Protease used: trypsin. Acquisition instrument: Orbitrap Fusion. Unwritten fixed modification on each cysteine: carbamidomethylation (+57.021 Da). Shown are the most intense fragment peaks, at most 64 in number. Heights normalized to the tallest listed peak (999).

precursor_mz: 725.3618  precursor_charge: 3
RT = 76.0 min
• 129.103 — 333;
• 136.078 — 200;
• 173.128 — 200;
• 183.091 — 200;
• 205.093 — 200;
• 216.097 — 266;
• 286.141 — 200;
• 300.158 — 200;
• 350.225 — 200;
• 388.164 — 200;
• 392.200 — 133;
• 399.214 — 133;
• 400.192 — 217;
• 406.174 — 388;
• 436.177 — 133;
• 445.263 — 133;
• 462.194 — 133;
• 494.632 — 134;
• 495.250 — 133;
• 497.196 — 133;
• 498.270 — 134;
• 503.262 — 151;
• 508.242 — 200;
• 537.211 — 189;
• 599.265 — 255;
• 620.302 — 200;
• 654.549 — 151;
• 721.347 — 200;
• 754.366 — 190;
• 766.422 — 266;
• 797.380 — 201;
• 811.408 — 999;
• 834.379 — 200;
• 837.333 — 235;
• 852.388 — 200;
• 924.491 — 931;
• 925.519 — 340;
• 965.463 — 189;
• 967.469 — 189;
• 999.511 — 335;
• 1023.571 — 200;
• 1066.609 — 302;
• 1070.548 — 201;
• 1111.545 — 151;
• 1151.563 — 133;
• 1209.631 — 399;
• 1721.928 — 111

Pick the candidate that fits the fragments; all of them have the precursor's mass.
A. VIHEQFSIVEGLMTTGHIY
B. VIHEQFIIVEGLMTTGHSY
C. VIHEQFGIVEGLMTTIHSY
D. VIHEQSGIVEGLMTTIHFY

Answer: C
Looking at matched b and y ions, we get 1 for A, 2 for B, 11 for C and 1 for D.

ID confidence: 99%
Assigned peaks:
m/z 136.078: imm(Y)
m/z 286.141: internal-VEG
m/z 350.225: b3
m/z 388.164: y3-H2O
m/z 406.174: y3
m/z 462.194: internal-EQFG
m/z 620.302: y5
m/z 721.347: y6
m/z 811.408: b7
m/z 834.379: y7-H2O
m/z 852.388: y7
m/z 924.491: b8
m/z 965.463: y8
m/z 1023.571: b9
m/z 1151.563: y10
m/z 1209.631: b11